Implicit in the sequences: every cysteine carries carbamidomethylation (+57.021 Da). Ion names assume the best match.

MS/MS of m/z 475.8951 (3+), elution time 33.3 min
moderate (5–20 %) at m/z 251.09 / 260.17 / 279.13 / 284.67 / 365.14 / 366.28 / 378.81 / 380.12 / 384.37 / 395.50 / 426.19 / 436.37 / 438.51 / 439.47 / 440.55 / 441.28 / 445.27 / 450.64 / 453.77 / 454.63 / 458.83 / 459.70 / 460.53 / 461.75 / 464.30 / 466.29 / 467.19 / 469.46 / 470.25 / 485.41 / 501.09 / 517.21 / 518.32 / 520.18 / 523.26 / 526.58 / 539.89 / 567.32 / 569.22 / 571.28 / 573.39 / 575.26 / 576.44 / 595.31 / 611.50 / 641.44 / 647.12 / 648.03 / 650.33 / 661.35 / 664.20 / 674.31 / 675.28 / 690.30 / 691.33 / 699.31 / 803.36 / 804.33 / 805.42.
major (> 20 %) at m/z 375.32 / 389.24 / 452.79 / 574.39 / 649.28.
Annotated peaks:
574.39 y9^2
649.28 y5
389.24 b6^2
251.09 a2
650.33 y5 M+1
520.18 y4
365.14 a3
279.13 b2
664.20 b5
Plausible peptides:
* DYNRDIEEIMK, probability 99%
Precursor error: +2.0 ppm
Matched intensity: 31%
Source protein: Laminin subunit gamma-1 (LAMC1, P11047)
Organism: Homo sapiens
Residues the ladder does not order: D1-Y2, N3-D5, E8-K11

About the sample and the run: In terms of species, the sample is from Homo sapiens. The sample: material: epiretinal membrane; clinical group: idiopathic epiretinal membrane. Digestion was done with trypsin. Spectra were acquired by CID fragmentation; the instrument was Orbitrap Fusion. Low-resolution MS/MS; allow 0.5 m/z on fragment masses.